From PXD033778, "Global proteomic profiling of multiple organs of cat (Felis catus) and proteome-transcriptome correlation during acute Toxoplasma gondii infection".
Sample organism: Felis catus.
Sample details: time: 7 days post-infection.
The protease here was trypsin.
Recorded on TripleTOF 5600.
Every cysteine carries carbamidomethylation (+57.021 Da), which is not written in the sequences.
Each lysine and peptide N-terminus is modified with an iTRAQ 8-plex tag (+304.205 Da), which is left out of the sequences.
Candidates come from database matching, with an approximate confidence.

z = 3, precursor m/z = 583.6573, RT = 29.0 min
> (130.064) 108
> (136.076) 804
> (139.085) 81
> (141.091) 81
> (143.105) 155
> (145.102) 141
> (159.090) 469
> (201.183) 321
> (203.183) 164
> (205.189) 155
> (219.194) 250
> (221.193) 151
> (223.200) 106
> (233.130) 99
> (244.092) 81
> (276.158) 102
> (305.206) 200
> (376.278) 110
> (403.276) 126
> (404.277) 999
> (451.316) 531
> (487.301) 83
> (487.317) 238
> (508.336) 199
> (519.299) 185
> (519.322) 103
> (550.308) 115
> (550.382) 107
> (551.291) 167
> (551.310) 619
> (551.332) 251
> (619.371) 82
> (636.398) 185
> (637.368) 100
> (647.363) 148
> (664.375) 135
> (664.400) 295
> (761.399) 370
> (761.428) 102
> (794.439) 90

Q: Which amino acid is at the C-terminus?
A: Residue: lysine (K).

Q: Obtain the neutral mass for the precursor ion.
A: 1747.950 Da, i.e. (m/z − 1.00728) × 3.

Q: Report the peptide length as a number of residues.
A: Its length is 9 residues.

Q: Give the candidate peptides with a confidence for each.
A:
* VM(+15.99)IYQDEVK 99%

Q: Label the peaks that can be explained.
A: 404.28 -> b1, 136.08 -> immonium Y, 551.31 -> b2, 451.32 -> y1, 664.40 -> b3, 487.32 -> b2-CH4SO, 636.40 -> a3, 376.28 -> a1, 550.38 -> y2, 794.44 -> y4, 244.09 -> internal-QD

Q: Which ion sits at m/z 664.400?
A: m/z 664.400 is labelled b3, which refers to the first 3 residues (VMI), charge 1+.

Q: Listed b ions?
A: b1, b2 and b3.